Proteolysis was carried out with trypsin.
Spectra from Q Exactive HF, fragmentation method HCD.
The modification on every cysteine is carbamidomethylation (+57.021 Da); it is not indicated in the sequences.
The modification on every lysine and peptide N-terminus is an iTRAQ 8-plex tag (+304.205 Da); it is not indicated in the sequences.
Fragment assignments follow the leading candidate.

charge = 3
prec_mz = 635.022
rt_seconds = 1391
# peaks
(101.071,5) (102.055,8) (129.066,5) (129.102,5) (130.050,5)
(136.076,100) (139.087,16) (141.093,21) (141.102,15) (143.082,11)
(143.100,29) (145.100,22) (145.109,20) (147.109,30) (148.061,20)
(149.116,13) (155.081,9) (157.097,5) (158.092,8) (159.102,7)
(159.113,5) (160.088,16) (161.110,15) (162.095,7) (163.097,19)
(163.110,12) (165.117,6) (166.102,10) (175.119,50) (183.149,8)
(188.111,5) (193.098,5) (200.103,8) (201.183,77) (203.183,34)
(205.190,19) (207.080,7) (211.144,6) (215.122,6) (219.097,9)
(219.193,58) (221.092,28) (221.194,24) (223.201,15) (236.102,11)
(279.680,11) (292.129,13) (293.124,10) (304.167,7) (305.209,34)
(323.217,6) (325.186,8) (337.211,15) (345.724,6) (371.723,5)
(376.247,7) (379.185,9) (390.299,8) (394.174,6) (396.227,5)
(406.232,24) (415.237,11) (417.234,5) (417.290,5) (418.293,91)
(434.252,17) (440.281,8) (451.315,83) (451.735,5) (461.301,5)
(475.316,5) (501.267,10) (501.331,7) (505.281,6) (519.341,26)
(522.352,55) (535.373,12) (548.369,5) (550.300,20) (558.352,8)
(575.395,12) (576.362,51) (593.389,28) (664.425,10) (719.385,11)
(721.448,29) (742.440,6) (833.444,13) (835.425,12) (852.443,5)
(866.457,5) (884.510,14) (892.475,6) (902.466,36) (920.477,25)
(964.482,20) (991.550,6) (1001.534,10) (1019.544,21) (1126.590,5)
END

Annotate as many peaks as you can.
136.076 [imm Y] | 418.293 [b1] | 451.315 [y1] | 522.352 [y2] | 576.362 [b3] | 902.466 [b6-18] | 305.209 [cleaved tag] | 721.448 [y5] | 593.389 [y3] | 519.341 [b2] | 920.477 [b6] | 1019.544 [b7] | 884.510 [y6] | 292.129 [YGA internal] | 833.444 [b5] | 1001.534 [b7-18] | 664.425 [y4] | 558.352 [b3-18] | 200.103 [GAA internal] | 390.299 [a1] | 501.331 [b2-18] | 892.475 [a6] | 991.550 [a7] | 548.369 [a3]

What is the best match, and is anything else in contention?
ITGPCSVYGAAAK
Assignment confidence: 0.99

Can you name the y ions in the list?
y1, y2, y3, y4, y5 and y6.

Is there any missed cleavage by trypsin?
Zero missed sites.

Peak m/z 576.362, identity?
The ion b3 gives the peak at m/z 576.362; it corresponds to the first 3 residues (ITG), charge 1+.